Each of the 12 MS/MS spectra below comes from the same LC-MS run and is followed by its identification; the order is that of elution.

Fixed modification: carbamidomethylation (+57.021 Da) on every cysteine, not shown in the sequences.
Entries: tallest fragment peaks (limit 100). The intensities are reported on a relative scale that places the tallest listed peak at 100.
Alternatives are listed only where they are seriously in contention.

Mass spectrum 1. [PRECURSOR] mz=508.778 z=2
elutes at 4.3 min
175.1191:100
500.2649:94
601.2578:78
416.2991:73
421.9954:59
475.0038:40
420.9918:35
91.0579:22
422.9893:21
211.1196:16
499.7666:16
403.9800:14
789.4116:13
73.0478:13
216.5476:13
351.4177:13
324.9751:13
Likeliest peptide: AREEDKIR, 90%
Chemical formula: C41H73N15O15
Bond coverage: 3 of 7
Peak identities: 175.1191 = y1, 211.1196 = b2-NH3, 416.2991 = y3, 499.7666 = p-H2O++, 500.2649 = p-NH3++, 601.2578 = b5, 789.4116 = y6

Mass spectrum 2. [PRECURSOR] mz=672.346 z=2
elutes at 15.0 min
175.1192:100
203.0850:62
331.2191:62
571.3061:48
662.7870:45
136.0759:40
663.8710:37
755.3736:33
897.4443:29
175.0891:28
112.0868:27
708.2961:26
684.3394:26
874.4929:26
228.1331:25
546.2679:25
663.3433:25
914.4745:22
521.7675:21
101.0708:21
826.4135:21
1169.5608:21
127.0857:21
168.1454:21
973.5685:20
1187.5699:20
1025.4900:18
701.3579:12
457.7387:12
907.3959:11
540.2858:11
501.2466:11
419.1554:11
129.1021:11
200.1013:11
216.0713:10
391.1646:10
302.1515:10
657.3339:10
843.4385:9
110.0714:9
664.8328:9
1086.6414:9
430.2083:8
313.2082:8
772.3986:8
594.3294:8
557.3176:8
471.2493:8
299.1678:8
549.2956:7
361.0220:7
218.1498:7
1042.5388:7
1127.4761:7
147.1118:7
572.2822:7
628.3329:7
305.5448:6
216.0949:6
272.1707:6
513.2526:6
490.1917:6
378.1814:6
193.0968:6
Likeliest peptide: AMVQAAAGSPERR, 99%
Chemical formula: C54H94N20O18S
Bond coverage: 9 of 12
Peak identities: 101.0708 = immonium Q, 112.0868 = immonium R-NH3, 175.0891 = a2, 175.1192 = y1, 200.1013 = int. QA, 203.0850 = b2, 216.0949 = int. AGS, 228.1331 = int. VQ, 299.1678 = int. VQA, 302.1515 = b3, 313.2082 = y2-H2O, 331.2191 = y2, 430.2083 = b4, 457.7387 = y9++, 501.2466 = b5, 513.2526 = y10-NH3++, 521.7675 = y10++, 540.2858 = y4-NH3, 557.3176 = y4, 571.3061 = y11++, 572.2822 = b6, 663.3433 = p-H2O++, 684.3394 = y6-NH3, 701.3579 = y6, 755.3736 = y7-NH3, 772.3986 = y7, 826.4135 = y8-NH3, 843.4385 = y8, 897.4443 = y9-NH3, 914.4745 = y9, 1025.4900 = y10-NH3, 1042.5388 = y10, 1169.5608 = b12

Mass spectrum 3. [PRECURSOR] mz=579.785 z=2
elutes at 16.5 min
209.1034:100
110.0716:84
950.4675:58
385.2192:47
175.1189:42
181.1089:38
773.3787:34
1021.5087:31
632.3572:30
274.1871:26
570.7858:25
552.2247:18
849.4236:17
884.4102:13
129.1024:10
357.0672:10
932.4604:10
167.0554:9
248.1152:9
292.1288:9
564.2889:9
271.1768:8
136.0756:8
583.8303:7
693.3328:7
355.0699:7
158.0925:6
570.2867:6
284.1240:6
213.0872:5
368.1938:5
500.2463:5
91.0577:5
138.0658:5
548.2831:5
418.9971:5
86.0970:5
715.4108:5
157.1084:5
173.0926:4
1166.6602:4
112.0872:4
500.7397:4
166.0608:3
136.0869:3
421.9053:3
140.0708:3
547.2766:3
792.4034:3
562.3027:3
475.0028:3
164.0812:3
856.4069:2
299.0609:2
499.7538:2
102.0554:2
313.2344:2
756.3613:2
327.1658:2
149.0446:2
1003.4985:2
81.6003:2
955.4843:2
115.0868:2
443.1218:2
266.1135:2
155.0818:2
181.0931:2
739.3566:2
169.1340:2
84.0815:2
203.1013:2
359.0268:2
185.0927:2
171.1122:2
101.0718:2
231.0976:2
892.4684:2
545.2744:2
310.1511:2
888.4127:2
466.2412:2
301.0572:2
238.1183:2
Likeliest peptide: HATGVENFQR, 99%
Chemical formula: C49H75N17O16
Bond coverage: 7 of 9
Peak identities: 101.0718 = immonium Q, 102.0554 = immonium E, 110.0716 = immonium H, 112.0872 = immonium R-NH3, 155.0818 = int. AT-H2O, 157.1084 = y1-H2O, 158.0925 = y1-NH3, 173.0926 = int. AT, 175.1189 = y1, 181.1089 = a2, 209.1034 = b2, 310.1511 = b3, 466.2412 = b5, 564.2889 = y4, 570.7858 = p-H2O++, 693.3328 = y5, 792.4034 = y6, 849.4236 = y7, 932.4604 = y8-H2O, 950.4675 = y8, 1003.4985 = y9-H2O, 1021.5087 = y9
Probable second peptide in the scan: RIDPESGEVR [z=2] - 274.1871 = y2, 385.2192 = b3, 773.3787 = y7, 884.4102 = b8, 888.4127 = y8

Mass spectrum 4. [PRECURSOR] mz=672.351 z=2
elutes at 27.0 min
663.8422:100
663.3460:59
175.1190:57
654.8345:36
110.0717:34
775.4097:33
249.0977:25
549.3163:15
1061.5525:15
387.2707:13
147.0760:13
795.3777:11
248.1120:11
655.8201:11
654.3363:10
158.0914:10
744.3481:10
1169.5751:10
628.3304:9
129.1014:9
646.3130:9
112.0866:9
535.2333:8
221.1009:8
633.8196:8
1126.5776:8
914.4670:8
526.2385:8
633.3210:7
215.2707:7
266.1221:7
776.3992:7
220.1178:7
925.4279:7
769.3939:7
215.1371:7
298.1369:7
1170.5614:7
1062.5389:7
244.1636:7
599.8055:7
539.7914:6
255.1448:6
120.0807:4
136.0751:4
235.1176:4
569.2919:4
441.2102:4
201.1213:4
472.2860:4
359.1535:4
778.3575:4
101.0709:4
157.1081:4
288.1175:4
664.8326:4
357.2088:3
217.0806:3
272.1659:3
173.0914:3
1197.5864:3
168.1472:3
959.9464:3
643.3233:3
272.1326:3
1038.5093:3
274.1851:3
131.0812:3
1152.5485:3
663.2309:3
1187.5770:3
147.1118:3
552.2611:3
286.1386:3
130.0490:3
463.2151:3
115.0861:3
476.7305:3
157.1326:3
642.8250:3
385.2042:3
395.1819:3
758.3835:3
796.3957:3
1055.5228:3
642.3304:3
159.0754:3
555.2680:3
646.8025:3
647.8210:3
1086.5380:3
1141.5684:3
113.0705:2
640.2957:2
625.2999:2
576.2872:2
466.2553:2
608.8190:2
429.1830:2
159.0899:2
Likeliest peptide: QHFRPEFLNR, 99%
Chemical formula: C61H90N20O15
Bond coverage: 6 of 9
Peak identities: 101.0709 = a1, 110.0717 = immonium H, 112.0866 = immonium R-NH3, 120.0807 = immonium F, 157.1081 = y1-H2O, 158.0914 = y1-NH3, 175.1190 = y1, 248.1120 = b2-H2O, 249.0977 = b2-NH3, 266.1221 = b2, 272.1326 = y2-NH3, 385.2042 = a3, 395.1819 = b3-H2O, 463.2151 = b7-NH3++, 466.2553 = y7++, 539.7914 = y8++, 549.3163 = y4, 552.2611 = b4-NH3, 569.2919 = b4, 576.2872 = b9-H2O++, 599.8055 = y9-NH3++, 663.3460 = p-H2O++, 663.8422 = p-NH3++, 758.3835 = y6-NH3, 775.4097 = y6, 778.3575 = b6-NH3, 795.3777 = b6, 914.4670 = y7-NH3, 925.4279 = b7-NH3, 1038.5093 = b8-NH3, 1055.5228 = b8, 1061.5525 = y8-NH3, 1152.5485 = b9-NH3, 1169.5751 = b9

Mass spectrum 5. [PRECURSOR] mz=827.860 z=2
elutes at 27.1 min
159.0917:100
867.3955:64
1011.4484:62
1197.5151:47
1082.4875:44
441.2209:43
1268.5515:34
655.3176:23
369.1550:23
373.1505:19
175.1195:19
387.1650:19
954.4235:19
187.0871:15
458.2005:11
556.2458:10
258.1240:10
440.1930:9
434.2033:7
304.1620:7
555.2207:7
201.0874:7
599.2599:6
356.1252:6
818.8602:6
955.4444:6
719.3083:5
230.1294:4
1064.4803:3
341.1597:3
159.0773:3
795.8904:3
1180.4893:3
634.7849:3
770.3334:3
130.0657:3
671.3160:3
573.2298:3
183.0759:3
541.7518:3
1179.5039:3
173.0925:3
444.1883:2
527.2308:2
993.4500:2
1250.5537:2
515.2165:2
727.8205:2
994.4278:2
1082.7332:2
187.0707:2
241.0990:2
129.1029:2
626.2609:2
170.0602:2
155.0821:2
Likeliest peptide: EAWADAGSPDVDHER, 99%
Chemical formula: C69H99N21O27
Bond coverage: 12 of 14
Peak identities: 159.0773 = int. AD-CO, 159.0917 = immonium W, 173.0925 = a2, 175.1195 = y1, 183.0759 = b2-H2O, 187.0707 = int. AD, 201.0874 = b2, 230.1294 = int. AW-CO, 258.1240 = int. AW, 304.1620 = y2, 369.1550 = b3-H2O, 373.1505 = int. WAD, 387.1650 = b3, 434.2033 = y7++, 440.1930 = b4-H2O, 441.2209 = y3, 444.1883 = int. AWAD, 458.2005 = b4, 541.7518 = y10++, 555.2207 = b5-H2O, 556.2458 = y4, 573.2298 = b5, 599.2599 = y11++, 626.2609 = b6-H2O, 634.7849 = y12++, 655.3176 = y5, 719.3083 = y13-NH3++, 727.8205 = y13++, 818.8602 = p-H2O++, 867.3955 = y7, 954.4235 = y8, 993.4500 = y9-H2O, 994.4278 = y9-NH3, 1011.4484 = y9, 1064.4803 = y10-H2O, 1082.4875 = y10, 1179.5039 = y11-H2O, 1180.4893 = y11-NH3, 1197.5151 = y11, 1250.5537 = y12-H2O, 1268.5515 = y12

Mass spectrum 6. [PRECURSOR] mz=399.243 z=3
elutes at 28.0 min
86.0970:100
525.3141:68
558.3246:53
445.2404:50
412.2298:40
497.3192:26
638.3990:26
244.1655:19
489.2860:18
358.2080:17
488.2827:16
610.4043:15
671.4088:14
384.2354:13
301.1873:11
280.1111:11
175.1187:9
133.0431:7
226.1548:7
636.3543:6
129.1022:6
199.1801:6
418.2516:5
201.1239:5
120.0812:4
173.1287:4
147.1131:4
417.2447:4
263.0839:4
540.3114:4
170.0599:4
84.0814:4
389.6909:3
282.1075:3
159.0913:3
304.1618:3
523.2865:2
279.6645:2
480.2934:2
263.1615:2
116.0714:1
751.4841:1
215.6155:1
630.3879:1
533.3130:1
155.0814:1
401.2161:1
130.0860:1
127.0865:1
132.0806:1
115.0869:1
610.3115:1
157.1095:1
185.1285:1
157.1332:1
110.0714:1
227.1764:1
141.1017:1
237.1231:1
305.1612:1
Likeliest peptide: RPSALILSGGPK, 99%
Chemical formula: C53H94N16O15
Bond coverage: 8 of 11
Peak identities: 84.0814 = immonium K-NH3, 86.0970 = immonium L/I, 127.0865 = int. GP-CO, 129.1022 = y1-H2O, 130.0860 = y1-NH3, 147.1131 = y1, 155.0814 = int. GP, 157.1332 = int. AL-CO, 173.1287 = int. LS-CO, 185.1285 = int. AL, 199.1801 = int. LI-CO, 201.1239 = int. LS, 226.1548 = y2-H2O, 227.1764 = int. LI, 244.1655 = y2, 263.1615 = b5++, 279.6645 = y6++, 301.1873 = y3, 358.2080 = y4, 384.2354 = y8-NH3++, 412.2298 = b4, 445.2404 = y5, 497.3192 = a5, 525.3141 = b5, 540.3114 = y6-H2O, 558.3246 = y6, 610.4043 = a6, 638.3990 = b6, 671.4088 = y7, 751.4841 = b7

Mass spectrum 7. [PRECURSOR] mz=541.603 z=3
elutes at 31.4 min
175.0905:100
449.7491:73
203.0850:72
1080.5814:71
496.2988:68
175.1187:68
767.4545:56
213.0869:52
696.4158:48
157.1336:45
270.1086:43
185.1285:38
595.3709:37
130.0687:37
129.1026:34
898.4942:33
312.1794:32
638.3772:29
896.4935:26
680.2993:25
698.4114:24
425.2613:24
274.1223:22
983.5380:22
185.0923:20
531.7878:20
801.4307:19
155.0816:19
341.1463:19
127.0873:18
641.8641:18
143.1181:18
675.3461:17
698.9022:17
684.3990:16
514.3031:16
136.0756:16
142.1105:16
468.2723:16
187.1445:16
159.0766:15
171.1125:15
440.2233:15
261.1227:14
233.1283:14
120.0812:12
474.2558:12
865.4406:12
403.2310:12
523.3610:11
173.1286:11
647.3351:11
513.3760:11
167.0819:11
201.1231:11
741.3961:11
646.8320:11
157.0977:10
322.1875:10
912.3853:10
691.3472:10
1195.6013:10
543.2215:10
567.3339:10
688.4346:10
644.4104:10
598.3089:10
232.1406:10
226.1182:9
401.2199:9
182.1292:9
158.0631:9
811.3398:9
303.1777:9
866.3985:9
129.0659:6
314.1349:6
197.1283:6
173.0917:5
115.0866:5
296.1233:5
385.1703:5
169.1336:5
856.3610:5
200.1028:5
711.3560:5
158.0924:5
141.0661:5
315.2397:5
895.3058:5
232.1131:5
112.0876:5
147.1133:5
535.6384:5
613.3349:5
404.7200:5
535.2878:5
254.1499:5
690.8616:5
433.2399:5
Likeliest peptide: MAAGPDPSEATVAIHR, 99%
Chemical formula: C68H111N21O23S
Bond coverage: 14 of 15
Peak identities: 112.0876 = immonium R-NH3, 158.0924 = y1-NH3, 175.0905 = a2, 175.1187 = y1, 200.1028 = int. AAG, 203.0850 = b2, 226.1182 = int. AGP, 270.1086 = int. GPD, 274.1223 = b3, 296.1233 = int. PSE-H2O, 312.1794 = y2, 314.1349 = int. PSE, 322.1875 = int. AIH, 341.1463 = int. AGPD, 385.1703 = int. PSEA, 425.2613 = y3, 496.2988 = y4, 531.7878 = y10-H2O++, 543.2215 = b6, 595.3709 = y5, 598.3089 = y11++, 646.8320 = y12++, 647.3351 = y12++ 13C, 675.3461 = y13++, 696.4158 = y6, 767.4545 = y7, 856.3610 = b9, 896.4935 = y8, 983.5380 = y9, 1080.5814 = y10, 1195.6013 = y11

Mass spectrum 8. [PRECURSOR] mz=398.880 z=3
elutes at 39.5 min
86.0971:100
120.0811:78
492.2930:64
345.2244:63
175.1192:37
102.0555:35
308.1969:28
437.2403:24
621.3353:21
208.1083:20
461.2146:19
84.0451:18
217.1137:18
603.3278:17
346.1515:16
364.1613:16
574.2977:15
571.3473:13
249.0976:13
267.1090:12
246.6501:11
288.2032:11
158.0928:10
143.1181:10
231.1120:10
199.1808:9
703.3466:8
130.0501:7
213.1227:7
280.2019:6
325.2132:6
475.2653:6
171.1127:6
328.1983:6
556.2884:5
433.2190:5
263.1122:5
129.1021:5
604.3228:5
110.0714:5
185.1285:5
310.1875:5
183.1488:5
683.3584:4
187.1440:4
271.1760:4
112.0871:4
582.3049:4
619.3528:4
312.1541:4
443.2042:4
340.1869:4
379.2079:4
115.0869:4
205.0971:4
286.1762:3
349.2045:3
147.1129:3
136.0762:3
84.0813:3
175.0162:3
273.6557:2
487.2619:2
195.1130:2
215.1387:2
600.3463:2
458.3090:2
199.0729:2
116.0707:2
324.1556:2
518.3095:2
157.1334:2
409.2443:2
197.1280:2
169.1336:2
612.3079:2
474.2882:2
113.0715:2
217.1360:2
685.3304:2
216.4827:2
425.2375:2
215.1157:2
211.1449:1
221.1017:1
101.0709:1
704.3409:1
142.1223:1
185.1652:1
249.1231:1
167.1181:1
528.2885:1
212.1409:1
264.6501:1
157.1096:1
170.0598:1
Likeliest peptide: EHPPLEFGLR, 99%
Chemical formula: C55H83N15O15
Bond coverage: 8 of 9
Peak identities: 84.0451 = immonium E-H2O, 86.0971 = immonium L/I, 102.0555 = a1, 110.0714 = immonium H, 112.0871 = immonium R-NH3, 120.0811 = immonium F, 143.1181 = int. GL-CO, 157.1096 = y1-H2O, 158.0928 = y1-NH3, 167.1181 = int. PP-CO, 171.1127 = int. GL, 175.1192 = y1, 183.1488 = int. PL-CO, 195.1130 = int. PP, 205.0971 = int. FG, 211.1449 = int. PL, 231.1120 = b4++, 246.6501 = y4++, 249.0976 = b2-H2O, 267.1090 = b2, 271.1760 = y2-NH3, 288.2032 = y2, 308.1969 = int. PPL, 328.1983 = y3-NH3, 340.1869 = int. PLE, 345.2244 = y3, 346.1515 = b3-H2O, 364.1613 = b3, 433.2190 = a4, 437.2403 = int. PPLE, 443.2042 = b4-H2O, 461.2146 = b4, 475.2653 = y4-NH3, 492.2930 = y4, 556.2884 = b5-H2O, 574.2977 = b5, 603.3278 = y5-H2O, 621.3353 = y5, 685.3304 = b6-H2O, 703.3466 = b6

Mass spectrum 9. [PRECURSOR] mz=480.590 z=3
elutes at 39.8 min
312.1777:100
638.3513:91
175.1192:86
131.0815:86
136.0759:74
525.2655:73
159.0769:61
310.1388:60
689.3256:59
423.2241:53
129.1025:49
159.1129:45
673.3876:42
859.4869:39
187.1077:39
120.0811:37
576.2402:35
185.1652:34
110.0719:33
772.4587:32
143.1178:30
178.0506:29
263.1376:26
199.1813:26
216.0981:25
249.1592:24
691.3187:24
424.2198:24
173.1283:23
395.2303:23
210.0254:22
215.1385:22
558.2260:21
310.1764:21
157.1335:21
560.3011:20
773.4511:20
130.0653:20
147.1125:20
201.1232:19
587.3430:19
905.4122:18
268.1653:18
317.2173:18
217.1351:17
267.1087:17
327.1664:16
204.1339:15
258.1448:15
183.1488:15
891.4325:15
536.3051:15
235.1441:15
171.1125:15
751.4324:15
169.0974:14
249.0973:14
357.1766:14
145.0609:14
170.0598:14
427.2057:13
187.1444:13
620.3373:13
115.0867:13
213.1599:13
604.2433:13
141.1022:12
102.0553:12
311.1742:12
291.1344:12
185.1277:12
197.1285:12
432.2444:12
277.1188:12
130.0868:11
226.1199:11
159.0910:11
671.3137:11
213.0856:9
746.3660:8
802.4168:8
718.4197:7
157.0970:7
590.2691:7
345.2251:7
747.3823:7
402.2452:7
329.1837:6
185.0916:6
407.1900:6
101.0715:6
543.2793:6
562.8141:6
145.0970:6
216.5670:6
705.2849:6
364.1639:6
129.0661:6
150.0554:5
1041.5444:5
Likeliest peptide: EHPPDILLTNYK, 99%
Chemical formula: C66H102N16O20
Bond coverage: 9 of 11
Peak identities: 102.0553 = a1, 110.0719 = immonium H, 129.1025 = y1-H2O, 130.0868 = y1-NH3, 136.0759 = immonium Y, 147.1125 = y1, 249.0973 = b2-H2O, 263.1376 = y4++, 267.1087 = b2, 310.1388 = int. PPD, 310.1764 = y2, 311.1742 = int. LTN-H2O, 329.1837 = int. LTN, 364.1639 = b3, 407.1900 = y3-NH3, 423.2241 = int. PPDI, 424.2198 = y3, 525.2655 = y4, 536.3051 = int. PPDIL, 558.2260 = b5-H2O, 576.2402 = b5, 620.3373 = y5-H2O, 638.3513 = y5, 671.3137 = b6-H2O, 689.3256 = b6, 751.4324 = y6, 802.4168 = b7
Probable second peptide in the scan: VSVLQDIGK [z=2] - 187.1077 = b2, 204.1339 = y2, 317.2173 = y3, 432.2444 = y4, 560.3011 = y5, 673.3876 = y6, 772.4587 = y7, 859.4869 = y8

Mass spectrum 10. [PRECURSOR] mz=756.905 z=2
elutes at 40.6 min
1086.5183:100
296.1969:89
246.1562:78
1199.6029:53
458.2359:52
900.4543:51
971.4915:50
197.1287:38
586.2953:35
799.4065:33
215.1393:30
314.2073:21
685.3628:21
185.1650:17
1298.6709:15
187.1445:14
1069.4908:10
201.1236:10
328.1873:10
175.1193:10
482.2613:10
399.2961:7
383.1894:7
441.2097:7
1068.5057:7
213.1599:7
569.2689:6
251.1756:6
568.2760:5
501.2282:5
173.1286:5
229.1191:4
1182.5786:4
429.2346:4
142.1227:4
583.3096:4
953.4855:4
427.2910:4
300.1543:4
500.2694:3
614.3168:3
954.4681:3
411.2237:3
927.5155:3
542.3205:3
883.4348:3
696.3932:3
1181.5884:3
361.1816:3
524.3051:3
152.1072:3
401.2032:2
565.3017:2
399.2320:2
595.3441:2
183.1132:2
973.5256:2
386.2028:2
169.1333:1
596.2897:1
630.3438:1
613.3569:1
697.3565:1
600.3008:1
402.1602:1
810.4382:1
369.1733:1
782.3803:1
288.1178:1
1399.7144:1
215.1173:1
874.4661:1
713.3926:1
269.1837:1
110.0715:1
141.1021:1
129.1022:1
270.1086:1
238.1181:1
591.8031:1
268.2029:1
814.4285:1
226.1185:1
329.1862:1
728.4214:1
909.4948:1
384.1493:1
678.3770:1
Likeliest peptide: LTVIDATNVQPDAR, 99%
Chemical formula: C64H109N19O23
Bond coverage: 13 of 13
Peak identities: 173.1286 = int. TV-CO, 175.1193 = y1, 183.1132 = int. TV-H2O, 185.1650 = int. VI-CO, 187.1445 = a2, 197.1287 = b2-H2O, 201.1236 = int. TV, 213.1599 = int. VI, 215.1393 = b2, 226.1185 = int. QP, 229.1191 = int. ID, 246.1562 = y2, 270.1086 = int. DAT-H2O, 288.1178 = int. DAT, 296.1969 = b3-H2O, 300.1543 = int. IDA, 314.2073 = b3, 328.1873 = int. VID, 361.1816 = y3, 386.2028 = int. ATNV, 399.2961 = a4, 401.2032 = int. IDAT, 402.1602 = int. DATN, 427.2910 = b4, 429.2346 = int. TVID, 441.2097 = y4-NH3, 458.2359 = y4, 524.3051 = b5-H2O, 542.3205 = b5, 569.2689 = y5-NH3, 586.2953 = y5, 595.3441 = b6-H2O, 600.3008 = y11++, 613.3569 = b6, 685.3628 = y6, 696.3932 = b7-H2O, 782.3803 = y7-NH3, 799.4065 = y7, 810.4382 = b8-H2O, 883.4348 = y8-NH3, 900.4543 = y8, 927.5155 = b9, 953.4855 = y9-H2O, 954.4681 = y9-NH3, 971.4915 = y9, 1068.5057 = y10-H2O, 1069.4908 = y10-NH3, 1086.5183 = y10, 1181.5884 = y11-H2O, 1182.5786 = y11-NH3, 1199.6029 = y11, 1298.6709 = y12, 1399.7144 = y13

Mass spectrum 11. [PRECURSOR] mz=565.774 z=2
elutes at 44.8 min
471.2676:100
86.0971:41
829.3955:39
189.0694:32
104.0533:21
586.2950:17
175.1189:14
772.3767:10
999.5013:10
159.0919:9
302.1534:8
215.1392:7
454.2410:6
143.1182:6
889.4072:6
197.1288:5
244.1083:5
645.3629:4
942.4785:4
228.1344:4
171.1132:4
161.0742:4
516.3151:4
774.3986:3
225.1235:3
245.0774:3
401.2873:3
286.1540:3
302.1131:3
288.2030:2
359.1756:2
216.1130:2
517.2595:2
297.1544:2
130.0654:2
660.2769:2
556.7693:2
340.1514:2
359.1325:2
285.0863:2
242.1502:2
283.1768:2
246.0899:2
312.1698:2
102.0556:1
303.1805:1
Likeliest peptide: MGLGWDPAQR, 99%
Chemical formula: C49H75N15O14S
Bond coverage: 8 of 9
Peak identities: 86.0971 = immonium L/I, 104.0533 = immonium M, 143.1182 = int. GL-CO, 159.0919 = immonium W, 161.0742 = a2, 171.1132 = int. GL, 175.1189 = y1, 189.0694 = b2, 216.1130 = int. GW-CO, 228.1344 = int. GLG, 244.1083 = int. GW, 286.1540 = y2-NH3, 297.1544 = int. PAQ, 302.1131 = int. WD, 302.1534 = b3, 303.1805 = y2, 359.1325 = int. GWD, 359.1756 = b4, 454.2410 = y4-NH3, 471.2676 = y4, 556.7693 = p-H2O++, 586.2950 = y5, 660.2769 = b6, 772.3767 = y6, 829.3955 = y7, 942.4785 = y8, 999.5013 = y9

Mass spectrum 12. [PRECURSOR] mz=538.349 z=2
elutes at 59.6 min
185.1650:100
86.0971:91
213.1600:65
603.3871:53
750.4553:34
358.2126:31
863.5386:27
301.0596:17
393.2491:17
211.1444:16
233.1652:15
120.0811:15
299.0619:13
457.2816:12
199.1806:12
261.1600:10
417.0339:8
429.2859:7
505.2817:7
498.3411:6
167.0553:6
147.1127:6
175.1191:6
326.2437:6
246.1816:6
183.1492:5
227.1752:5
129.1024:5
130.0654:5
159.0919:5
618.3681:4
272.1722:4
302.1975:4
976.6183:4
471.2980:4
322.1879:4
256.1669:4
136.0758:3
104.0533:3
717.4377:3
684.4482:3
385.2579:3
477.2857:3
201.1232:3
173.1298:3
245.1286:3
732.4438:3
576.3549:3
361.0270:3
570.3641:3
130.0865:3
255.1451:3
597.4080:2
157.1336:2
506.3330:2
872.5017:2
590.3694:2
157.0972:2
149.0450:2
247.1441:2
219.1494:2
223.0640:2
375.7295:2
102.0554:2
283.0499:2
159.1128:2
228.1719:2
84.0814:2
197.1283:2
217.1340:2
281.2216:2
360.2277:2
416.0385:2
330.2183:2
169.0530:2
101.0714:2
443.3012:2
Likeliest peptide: VLIFPLFVK, 99%
Chemical formula: C57H90N10O10
Bond coverage: 8 of 8
Peak identities: 84.0814 = immonium K-NH3, 86.0971 = immonium L/I, 120.0811 = immonium F, 129.1024 = y1-H2O, 130.0865 = y1-NH3, 147.1127 = y1, 183.1492 = int. PL-CO, 185.1650 = a2, 199.1806 = int. LI-CO, 211.1444 = int. PL, 213.1600 = b2, 217.1340 = int. FP-CO, 219.1494 = int. FV-CO, 227.1752 = int. LI, 228.1719 = y2-H2O, 233.1652 = int. IF-CO, 245.1286 = int. FP, 246.1816 = y2, 247.1441 = int. FV, 261.1600 = int. IF, 302.1975 = y5++, 326.2437 = b3, 358.2126 = int. IFP, 360.2277 = int. LFV, 375.7295 = y6++, 393.2491 = y3, 457.2816 = int. PLFV, 471.2980 = int. LIFP, 505.2817 = int. FPLF, 506.3330 = y4, 570.3641 = b5, 603.3871 = y5, 750.4553 = y6, 863.5386 = y7, 976.6183 = y8

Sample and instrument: Biological source: Frankia alni ACN14a. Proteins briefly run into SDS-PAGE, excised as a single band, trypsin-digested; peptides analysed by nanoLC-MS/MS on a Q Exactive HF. The sample: strain: ACN14a. The peptides result from digestion with trypsin.